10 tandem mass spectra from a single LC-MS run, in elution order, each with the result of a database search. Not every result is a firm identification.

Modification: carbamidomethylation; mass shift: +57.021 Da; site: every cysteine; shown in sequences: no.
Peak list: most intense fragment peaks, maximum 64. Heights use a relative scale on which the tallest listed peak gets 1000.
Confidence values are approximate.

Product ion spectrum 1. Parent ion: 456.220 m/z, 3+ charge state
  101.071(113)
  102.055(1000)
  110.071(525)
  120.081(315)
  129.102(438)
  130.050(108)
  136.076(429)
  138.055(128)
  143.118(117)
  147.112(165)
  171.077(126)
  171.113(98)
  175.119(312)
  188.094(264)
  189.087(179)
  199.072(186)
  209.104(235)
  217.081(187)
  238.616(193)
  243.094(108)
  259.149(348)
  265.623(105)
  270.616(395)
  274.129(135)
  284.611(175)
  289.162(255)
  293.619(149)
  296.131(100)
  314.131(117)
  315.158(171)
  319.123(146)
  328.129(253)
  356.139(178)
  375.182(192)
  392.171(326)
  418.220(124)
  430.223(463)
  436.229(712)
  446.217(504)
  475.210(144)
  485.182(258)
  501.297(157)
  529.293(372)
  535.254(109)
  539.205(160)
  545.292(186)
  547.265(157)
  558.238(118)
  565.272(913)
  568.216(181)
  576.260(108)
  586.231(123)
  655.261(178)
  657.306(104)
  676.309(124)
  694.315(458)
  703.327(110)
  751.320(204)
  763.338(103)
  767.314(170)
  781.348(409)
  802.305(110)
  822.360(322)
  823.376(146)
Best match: RAM[+15.9949]AVASEQEMK 0.90
Elemental formula: C54H95N17O20S2 | Calculated monoisotopic mass: 1365.6381 Da | Bond coverage: 6 of 11
Interpreted peaks:
immonium Q: 101.071
immonium E: 102.055
y1-H2O: 129.102
y1: 147.112
b3++: 188.094
b3: 375.182
a4: 418.220
b4: 446.217
y4: 535.254
b5: 545.292
y6: 751.320
y7: 822.360
Likely also present: HAM[+15.9949]ETSEEFNR, charge 3, m/z 456.19; its peaks: y1 175.119, b2 209.104, y2 289.162, b3 356.139, y3 436.229, b4 485.182, y4 565.272, b5 586.231, y5 694.315, y6 781.348, b7 802.305

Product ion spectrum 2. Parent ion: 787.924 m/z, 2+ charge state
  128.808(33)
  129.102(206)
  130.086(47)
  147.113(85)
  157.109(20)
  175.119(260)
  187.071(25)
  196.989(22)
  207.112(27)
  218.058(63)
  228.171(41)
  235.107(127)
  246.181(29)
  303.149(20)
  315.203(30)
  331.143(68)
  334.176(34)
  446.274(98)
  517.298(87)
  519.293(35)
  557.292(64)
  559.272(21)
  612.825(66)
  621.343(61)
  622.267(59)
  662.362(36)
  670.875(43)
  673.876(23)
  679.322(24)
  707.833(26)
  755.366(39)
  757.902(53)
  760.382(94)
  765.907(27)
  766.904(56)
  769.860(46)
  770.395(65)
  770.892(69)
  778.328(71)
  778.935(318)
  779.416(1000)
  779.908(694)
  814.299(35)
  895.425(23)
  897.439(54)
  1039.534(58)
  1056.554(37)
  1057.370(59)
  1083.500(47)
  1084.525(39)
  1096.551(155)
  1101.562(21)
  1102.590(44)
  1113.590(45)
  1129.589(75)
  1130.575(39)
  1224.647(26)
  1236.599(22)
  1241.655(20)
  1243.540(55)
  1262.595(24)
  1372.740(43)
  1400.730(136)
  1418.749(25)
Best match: AYVKGPGNGRESAIR 0.90
Elemental formula: C67H111N23O21 | Calculated monoisotopic mass: 1573.8325 Da | Bond coverage: 6 of 14
Interpreted peaks:
y1-H2O: 157.109
y1: 175.119
a2: 207.112
int VK: 228.171
b2: 235.107
b3: 334.176
y4: 446.274
b5: 519.293
y11++: 557.292
y12-NH3++: 612.825
y12++: 621.343
y13-NH3++: 662.362
y13++: 670.875
b8-NH3: 770.395
precursor-NH3++: 779.416
y10-NH3: 1039.534
y10: 1056.554
y11-NH3: 1096.551
y11: 1113.590
b11: 1129.589
y12-NH3: 1224.647
y12: 1241.655
a14: 1372.740
b14: 1400.730
Likely also present: CGICGEHGGEPSSVK, charge 2, m/z 787.34; its peaks: y1 147.113, b2 218.058, y2 246.181, b3 331.143, y5 517.298, y8 760.382, b7 814.299, y9 897.439, y12 1243.540

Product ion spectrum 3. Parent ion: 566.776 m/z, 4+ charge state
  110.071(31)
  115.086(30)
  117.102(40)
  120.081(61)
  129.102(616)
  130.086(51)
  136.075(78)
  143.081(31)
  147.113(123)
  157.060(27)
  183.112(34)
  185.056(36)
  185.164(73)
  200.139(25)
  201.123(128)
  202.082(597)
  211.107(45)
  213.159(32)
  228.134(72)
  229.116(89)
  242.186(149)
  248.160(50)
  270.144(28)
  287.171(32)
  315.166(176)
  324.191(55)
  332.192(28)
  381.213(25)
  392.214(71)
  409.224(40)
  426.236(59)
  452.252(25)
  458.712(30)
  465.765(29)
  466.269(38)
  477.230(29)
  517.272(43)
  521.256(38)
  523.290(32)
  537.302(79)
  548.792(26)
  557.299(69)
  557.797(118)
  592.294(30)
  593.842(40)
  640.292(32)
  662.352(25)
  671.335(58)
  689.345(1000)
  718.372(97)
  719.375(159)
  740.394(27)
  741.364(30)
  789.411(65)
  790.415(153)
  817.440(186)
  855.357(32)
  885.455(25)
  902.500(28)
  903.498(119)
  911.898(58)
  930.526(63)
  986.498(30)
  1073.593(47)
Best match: FFKDNNKGQELTTTYDTGGK 0.60
Interpreted peaks:
immonium F: 120.081
y1-H2O: 129.102
y1-NH3: 130.086
immonium Y: 136.075
y1: 147.113
y5: 477.230
y6: 640.292
y14-NH3++: 741.364
Likely also present: EVLAGSEIGQK, charge 2, m/z 565.81; its peaks: b2 229.116, y3 332.192, y7 718.372, y8 789.411, y9 902.500

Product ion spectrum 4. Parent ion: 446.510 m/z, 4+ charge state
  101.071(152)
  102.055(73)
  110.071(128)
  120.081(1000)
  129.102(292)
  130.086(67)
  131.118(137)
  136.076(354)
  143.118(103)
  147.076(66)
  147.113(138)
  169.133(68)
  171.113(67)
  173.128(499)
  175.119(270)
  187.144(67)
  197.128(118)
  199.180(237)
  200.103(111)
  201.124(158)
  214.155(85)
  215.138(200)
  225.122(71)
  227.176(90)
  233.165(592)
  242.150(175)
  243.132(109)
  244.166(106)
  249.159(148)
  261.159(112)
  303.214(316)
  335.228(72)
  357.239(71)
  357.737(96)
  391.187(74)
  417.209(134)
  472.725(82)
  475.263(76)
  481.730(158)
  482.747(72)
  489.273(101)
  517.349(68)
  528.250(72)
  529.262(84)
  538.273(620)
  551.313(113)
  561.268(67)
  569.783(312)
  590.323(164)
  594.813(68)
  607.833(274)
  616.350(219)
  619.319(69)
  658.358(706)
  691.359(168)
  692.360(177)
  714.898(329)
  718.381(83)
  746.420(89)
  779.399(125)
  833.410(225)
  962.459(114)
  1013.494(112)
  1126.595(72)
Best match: IQILTSSRPIAANDKR 0.80; IQILTSSRPLAANDKR 0.10
I/L variants: identical fragment masses.
Interpreted peaks under the best match:
immonium Q: 101.071
y1: 175.119
a2: 214.155
b2-NH3: 225.122
b2: 242.150
y2: 303.214
y11++: 607.833
y12++: 658.358
y13++: 714.898
Likely also present: FILEDQTGKER, charge 3, m/z 445.90; its peaks: b2 261.159, y5 590.323, y6 718.381, y7 833.410, y8 962.459

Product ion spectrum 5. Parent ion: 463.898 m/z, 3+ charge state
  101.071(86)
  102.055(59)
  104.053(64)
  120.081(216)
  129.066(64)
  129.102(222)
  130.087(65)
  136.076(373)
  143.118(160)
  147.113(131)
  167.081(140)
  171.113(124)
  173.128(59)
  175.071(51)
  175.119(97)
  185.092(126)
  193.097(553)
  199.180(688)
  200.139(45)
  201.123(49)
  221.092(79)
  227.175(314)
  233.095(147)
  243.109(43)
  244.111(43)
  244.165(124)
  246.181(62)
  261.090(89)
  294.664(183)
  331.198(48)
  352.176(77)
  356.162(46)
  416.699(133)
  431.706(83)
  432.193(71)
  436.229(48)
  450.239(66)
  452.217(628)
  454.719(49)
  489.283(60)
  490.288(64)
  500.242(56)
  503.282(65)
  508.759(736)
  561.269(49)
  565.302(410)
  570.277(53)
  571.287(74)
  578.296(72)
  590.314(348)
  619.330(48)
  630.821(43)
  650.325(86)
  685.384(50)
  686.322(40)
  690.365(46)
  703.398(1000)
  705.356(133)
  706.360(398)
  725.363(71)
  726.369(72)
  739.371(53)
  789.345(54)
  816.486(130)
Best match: EMILAEDAEGRR 0.99
Elemental formula: C56H96N18O21S | Calculated monoisotopic mass: 1388.6718 Da | Bond coverage: 8 of 11
Interpreted peaks:
a1: 102.055
immonium M: 104.053
y1: 175.119
a2: 233.095
b2: 261.090
y5++: 294.664
y6++: 352.176
b3-H2O: 356.162
y7++: 416.699
y8++: 452.217
y9-NH3++: 500.242
y9++: 508.759
y10++: 565.302
y11++: 630.821
y6-NH3: 686.322

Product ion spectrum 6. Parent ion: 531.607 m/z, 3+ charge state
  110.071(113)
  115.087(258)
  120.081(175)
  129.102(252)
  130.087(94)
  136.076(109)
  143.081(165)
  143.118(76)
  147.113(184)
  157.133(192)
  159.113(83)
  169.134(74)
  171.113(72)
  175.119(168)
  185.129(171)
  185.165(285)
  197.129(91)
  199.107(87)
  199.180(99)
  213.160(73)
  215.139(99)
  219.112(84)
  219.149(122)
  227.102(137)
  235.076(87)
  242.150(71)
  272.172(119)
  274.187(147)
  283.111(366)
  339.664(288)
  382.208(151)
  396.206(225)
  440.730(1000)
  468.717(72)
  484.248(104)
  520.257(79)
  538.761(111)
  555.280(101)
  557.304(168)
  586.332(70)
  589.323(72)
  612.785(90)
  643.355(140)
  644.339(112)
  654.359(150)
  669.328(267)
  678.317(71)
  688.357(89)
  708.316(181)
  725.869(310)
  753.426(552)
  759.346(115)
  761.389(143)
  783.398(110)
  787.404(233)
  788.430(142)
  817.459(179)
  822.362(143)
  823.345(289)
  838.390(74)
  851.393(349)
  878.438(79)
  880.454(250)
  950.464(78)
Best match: AALIDRYYHDVEK 0.99
Elemental formula: C72H109N19O22 | Calculated monoisotopic mass: 1591.7995 Da | Bond coverage: 5 of 12
Interpreted peaks:
immonium H: 110.071
a2: 115.087
y1-H2O: 129.102
y1-NH3: 130.087
immonium Y: 136.076
b2: 143.081
y1: 147.113
y11+++: 484.248
y9++: 612.785
y10++: 669.328
y11++: 725.869
y12++: 761.389

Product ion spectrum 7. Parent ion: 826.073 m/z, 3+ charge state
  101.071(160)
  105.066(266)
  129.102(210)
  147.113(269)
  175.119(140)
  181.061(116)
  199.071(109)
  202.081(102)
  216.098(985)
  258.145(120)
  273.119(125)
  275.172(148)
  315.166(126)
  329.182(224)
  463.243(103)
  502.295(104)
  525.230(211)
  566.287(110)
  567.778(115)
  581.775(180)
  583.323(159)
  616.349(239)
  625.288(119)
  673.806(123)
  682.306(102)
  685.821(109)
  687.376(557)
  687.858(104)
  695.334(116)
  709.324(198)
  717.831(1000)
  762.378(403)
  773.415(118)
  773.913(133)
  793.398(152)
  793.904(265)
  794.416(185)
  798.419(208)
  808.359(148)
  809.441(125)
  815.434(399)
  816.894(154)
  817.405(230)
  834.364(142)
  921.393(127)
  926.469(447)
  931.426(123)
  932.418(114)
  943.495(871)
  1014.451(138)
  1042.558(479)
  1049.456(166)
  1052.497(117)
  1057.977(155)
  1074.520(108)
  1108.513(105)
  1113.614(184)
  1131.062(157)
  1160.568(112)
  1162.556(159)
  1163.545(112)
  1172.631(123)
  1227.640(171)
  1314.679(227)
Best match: SQLSDKDM[+15.9949]QLSNAVQQANNLQK 0.99
Elemental formula: C100H170N32O39S | Calculated monoisotopic mass: 2475.2024 Da | Bond coverage: 15 of 21
Interpreted peaks:
immonium Q: 101.071
y1-H2O: 129.102
y1: 147.113
b2-NH3: 199.071
int SN: 202.081
b2: 216.098
y2-NH3: 258.145
int SNA: 273.119
y2: 275.172
int LSN: 315.166
b3: 329.182
y4: 502.295
b9++: 525.230
b10++: 581.775
y5: 616.349
b11++: 625.288
b12-NH3++: 673.806
b12++: 682.306
y6: 687.376
b13-NH3++: 709.324
b13++: 717.831
y7-NH3: 798.419
y7: 815.434
b8: 921.393
y8-NH3: 926.469
y8: 943.495
y9: 1042.558
b9: 1049.456
y19++: 1074.520
y10: 1113.614
y20++: 1131.062
b10: 1162.556
y11: 1227.640
y12: 1314.679

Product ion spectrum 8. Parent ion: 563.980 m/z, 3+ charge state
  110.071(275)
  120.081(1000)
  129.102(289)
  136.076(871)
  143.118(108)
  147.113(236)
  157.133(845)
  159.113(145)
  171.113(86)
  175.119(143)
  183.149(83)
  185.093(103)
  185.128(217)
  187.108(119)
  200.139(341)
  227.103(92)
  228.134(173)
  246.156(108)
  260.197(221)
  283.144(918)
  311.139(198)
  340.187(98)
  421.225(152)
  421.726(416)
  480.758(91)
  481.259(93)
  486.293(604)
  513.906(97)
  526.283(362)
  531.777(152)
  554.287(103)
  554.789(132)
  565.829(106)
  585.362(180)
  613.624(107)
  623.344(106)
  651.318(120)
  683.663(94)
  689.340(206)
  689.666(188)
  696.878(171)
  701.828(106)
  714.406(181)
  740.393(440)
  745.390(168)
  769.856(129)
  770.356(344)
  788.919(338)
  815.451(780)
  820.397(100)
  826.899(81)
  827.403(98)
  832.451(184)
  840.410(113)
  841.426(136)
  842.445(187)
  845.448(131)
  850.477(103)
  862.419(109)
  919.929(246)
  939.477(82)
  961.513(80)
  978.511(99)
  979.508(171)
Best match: LPSFDGLKSENIITR 0.99
Elemental formula: C75H124N20O24 | Calculated monoisotopic mass: 1688.9097 Da | Bond coverage: 7 of 14
Interpreted peaks:
immonium F: 120.081
y1: 175.119
a2: 183.149
b8-NH3++: 421.225
y14+++: 526.283
y10++: 565.829
y11++: 623.344
y12++: 696.878
y13++: 740.393
y14++: 788.919
y7: 832.451

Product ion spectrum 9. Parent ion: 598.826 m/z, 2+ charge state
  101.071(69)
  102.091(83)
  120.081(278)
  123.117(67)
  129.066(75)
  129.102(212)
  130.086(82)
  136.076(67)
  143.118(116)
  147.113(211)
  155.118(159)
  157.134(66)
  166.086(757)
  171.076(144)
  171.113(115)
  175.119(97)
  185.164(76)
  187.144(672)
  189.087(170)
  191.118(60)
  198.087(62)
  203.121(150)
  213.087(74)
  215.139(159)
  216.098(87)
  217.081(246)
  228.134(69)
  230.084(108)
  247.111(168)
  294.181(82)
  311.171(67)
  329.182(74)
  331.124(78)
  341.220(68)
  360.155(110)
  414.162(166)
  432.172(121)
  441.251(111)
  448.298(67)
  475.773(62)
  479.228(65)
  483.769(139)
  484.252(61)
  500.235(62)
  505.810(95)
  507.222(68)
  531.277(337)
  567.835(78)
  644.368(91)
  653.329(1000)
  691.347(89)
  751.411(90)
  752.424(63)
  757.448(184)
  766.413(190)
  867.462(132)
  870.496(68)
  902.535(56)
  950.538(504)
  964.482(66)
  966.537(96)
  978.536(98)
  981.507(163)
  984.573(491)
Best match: VM[+15.9949]PTTMLFIK 0.90
Elemental formula: C55H93N11O14S2 | Calculated monoisotopic mass: 1195.6345 Da | Bond coverage: 2 of 9
Interpreted peaks:
immonium F: 120.081
y1-H2O: 129.102
y1-NH3: 130.086
y1: 147.113
b2: 247.111
y8++: 475.773
y8: 950.538
Likely also present: TDNTIPDFFK, charge 2, m/z 599.29; its peaks: b2 217.081, y2 294.181, b3 331.124, b4 432.172, y3 441.251, y5 653.329, y6 766.413, y7 867.462, y8 981.507

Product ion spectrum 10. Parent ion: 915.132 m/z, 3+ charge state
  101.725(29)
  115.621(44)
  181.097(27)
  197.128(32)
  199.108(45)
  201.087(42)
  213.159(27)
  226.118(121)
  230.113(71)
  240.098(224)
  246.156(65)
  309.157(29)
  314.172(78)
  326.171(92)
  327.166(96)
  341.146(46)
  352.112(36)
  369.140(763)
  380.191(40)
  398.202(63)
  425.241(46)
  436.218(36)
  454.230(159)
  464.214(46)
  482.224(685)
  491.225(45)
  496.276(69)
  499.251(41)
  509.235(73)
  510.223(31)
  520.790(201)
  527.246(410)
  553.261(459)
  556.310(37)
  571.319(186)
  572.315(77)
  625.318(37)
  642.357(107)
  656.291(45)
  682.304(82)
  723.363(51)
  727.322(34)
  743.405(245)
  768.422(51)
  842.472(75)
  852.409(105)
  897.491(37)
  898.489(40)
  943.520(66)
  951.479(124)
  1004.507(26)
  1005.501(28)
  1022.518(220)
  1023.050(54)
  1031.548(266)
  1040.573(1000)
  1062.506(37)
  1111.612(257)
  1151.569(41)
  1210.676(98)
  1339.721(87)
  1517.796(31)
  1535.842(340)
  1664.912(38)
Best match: [-17.0265]-QQELAEPQTAEPVEVAPTVTAPVEAR 0.99
Elemental formula: C119H191N31O43 | Calculated monoisotopic mass: 2742.3712 Da | Bond coverage: 16 of 25 | Protein match: SPOR domain-containing protein (DWX27_06445, A0A3E4ILP4) | Residues: 36-61
Interpreted peaks:
int PT-H2O: 181.097
int PV: 197.128
int PT: 199.108
int AE: 201.087
int PQ: 226.118
int QT: 230.113
b2: 240.098
y2: 246.156
int PQT-H2O: 309.157
int ELA: 314.172
int EPV: 326.171
int PQT: 327.166
a3: 341.146
b3-NH3: 352.112
b3: 369.140
int PQTA: 398.202
int PVEV: 425.241
a4: 454.230
b4-H2O: 464.214
b4: 482.224
int PVEVA: 496.276
y10++: 520.790
int PQTAE: 527.246
b5: 553.261
y11++: 556.310
y5: 571.319
y6: 642.357
b6: 682.304
y7: 743.405
y15++: 768.422
y8: 842.472
y9: 943.520
y20++: 1031.548
y10: 1040.573
y11: 1111.612
y12: 1210.676
y13: 1339.721
y15: 1535.842

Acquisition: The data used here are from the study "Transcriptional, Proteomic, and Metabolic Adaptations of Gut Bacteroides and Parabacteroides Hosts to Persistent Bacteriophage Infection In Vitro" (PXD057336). Cleaved with trypsin. Instrument = Orbitrap Exploris 480; fragmentation = HCD.